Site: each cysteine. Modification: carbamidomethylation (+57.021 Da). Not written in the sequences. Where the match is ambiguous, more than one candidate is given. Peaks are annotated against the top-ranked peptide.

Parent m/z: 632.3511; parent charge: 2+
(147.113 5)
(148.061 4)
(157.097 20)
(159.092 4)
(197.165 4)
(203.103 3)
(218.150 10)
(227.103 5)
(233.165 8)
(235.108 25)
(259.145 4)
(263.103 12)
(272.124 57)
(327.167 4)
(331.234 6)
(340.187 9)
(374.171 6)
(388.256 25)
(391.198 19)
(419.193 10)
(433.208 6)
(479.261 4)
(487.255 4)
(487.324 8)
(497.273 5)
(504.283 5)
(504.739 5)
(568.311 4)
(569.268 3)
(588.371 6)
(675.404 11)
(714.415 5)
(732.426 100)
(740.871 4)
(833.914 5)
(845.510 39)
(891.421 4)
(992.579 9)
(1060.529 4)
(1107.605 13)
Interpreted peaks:
* 147.113 = y1 +K
* 218.150 = y2 +A
* 331.234 = y3 +L
* 388.256 = y4 +G
* 487.324 = y5 +V
* 588.371 = y6 +T
* 675.404 = y7 +S
* 732.426 = y8 +G
* 845.510 = y9 +I
* 992.579 = y10 +F
* 1107.605 = y11 +D
* 157.097 = b2 +GV
* 272.124 = b3 +D
* 419.193 = b4 +F
* 714.415 = y8-H2O
* 391.198 = a4
* 235.108 = DF-CO internal
* 263.103 = DF internal
* 433.208 = DFIG internal
Peptide call: GVDFIGSTVGLAK, probability 0.99
PTMs: none | Chemical formula: C57H94N14O18 | Precursor mass error: +0.5 ppm | Intensity explained: 80% | Bonds covered: 11 of 12 | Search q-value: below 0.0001 | Protein: Disintegrin and metalloproteinase domain-containing protein 8 (Adam8, Q05910) | Position in protein: 288-300

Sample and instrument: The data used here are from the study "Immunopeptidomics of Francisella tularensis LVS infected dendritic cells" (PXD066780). Measurement was carried out with no protease digestion. What were the spectra measured on? Q Exactive.